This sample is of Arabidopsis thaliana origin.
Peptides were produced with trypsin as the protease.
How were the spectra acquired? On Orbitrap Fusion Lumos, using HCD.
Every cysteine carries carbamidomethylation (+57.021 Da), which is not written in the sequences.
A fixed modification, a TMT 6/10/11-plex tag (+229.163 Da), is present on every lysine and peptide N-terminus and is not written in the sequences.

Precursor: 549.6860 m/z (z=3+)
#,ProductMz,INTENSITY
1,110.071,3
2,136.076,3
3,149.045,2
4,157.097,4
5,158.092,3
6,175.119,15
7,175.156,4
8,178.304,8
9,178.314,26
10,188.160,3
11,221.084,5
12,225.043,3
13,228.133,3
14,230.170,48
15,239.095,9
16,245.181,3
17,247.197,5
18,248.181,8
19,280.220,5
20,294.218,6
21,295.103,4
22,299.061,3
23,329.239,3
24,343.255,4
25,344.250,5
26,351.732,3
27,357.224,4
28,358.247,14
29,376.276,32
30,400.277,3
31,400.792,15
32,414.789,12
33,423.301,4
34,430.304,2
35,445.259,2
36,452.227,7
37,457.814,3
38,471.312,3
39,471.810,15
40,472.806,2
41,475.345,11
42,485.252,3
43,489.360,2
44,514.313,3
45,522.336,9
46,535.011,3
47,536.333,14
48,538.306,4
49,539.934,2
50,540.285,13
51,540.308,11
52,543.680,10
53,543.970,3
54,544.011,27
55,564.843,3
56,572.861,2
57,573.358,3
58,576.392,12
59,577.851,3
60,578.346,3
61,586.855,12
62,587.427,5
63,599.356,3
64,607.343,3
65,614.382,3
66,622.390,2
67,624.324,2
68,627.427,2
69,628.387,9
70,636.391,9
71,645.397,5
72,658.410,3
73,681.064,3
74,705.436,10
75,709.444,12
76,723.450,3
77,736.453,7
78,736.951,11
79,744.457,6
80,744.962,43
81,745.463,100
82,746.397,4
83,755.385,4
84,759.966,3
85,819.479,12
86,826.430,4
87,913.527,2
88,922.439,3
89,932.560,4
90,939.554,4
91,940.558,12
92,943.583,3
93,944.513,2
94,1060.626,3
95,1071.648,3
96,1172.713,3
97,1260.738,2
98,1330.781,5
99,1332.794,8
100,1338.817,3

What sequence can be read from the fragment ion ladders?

Precursor record: m/z 549.6860 | charge 3+ | neutral mass 1646.036 Da.

y ions, from the C-terminus, starting at water plus a proton (19.018):
y1 376.276: +357.258 = K(+229.16)
y2 475.345: +99.069 = V
y3 576.392: +101.047 = T
y4 705.436: +129.044 = E
y5 819.479: +114.043 = N
y6 932.560: +113.081 = L/I
y7 1060.626: +128.066 = Q
Delta mass, final y ion to intact peptide (MH+): 586.42 = K(+229.16) with the terminal +229.16

For the b series, read from the N-terminus and start from a proton (1.007):
b1 587.427: +586.420 = K(+229.16) with the terminal +229.16
b(n) 1071.648: +484.221 = a gap, left open
b(n) 1172.713: +101.065 = T
Subtract the last b ion from the whole peptide (MH+, less water): 456.32 = a mass that would fit K(+229.16) + V

With a calculated mass of 1646.034 Da, KQLNETVK is the matched peptide. Telling L from I takes more than these masses.

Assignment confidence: very strong, 99%
Fragment ions:
- cleaved tag, 230.17
- b1++, 294.22
- b2++, 358.25
- y1, 376.28
- b3++, 414.79
- b4++, 471.81
- y2, 475.35
- b5++, 536.33
- prec-H2O+++, 543.68
- prec-NH3+++, 544.01
- y3, 576.39
- b6-H2O++, 577.85
- b6-NH3++, 578.35
- b6++, 586.86
- b1, 587.43
- b7++, 636.39
- y4, 705.44
- y5, 819.48
- y6, 932.56
- y7, 1060.63
- b5, 1071.65
- b6, 1172.71